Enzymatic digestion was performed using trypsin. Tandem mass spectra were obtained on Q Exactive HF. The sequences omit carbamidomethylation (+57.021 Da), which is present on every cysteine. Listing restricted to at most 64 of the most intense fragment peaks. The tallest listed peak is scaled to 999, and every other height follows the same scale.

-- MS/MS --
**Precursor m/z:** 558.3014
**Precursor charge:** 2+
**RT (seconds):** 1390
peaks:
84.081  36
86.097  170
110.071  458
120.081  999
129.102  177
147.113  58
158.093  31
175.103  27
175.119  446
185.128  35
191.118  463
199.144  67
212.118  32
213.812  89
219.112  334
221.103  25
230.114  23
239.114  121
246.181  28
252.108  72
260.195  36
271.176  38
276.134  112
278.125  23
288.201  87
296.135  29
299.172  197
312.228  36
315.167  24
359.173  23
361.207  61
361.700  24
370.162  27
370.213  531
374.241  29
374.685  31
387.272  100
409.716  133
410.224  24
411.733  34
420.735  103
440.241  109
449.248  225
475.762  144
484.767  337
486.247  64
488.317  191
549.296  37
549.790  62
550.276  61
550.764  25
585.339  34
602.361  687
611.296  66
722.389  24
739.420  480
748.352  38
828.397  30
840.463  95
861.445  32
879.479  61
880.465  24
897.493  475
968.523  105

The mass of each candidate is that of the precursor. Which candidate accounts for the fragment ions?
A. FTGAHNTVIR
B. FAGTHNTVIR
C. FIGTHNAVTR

B
Matched fragment ions of the b and y series: 10 for A, 16 for B and 3 for C.

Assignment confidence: 0.99
What each peak is: 86.097 = immonium L/I, 110.071 = immonium H, 120.081 = immonium F, 158.093 = y1-17, 175.119 = y1, 191.118 = a2, 219.112 = b2, 221.103 = int(TH-18), 230.114 = int(AGT), 239.114 = int(TH), 252.108 = int(HN), 271.176 = y2-17, 276.134 = b3, 278.125 = int(GTH-18), 288.201 = y2, 296.135 = int(GTH), 315.167 = int(NTV), 359.173 = b4-18, 361.207 = y6-18^2, 361.700 = y6-17^2, 370.213 = y6^2, 387.272 = y3, 411.733 = y7-18^2, 420.735 = y7^2, 440.241 = y8-18^2, 449.248 = y8^2, 475.762 = y9-18^2, 484.767 = y9^2, 488.317 = y4, 549.296 = p-18^2, 549.790 = p-17^2, 585.339 = y5-17, 602.361 = y5, 722.389 = y6-17, 739.420 = y6, 828.397 = b8, 840.463 = y7, 879.479 = y8-18, 880.465 = y8-17, 897.493 = y8, 968.523 = y9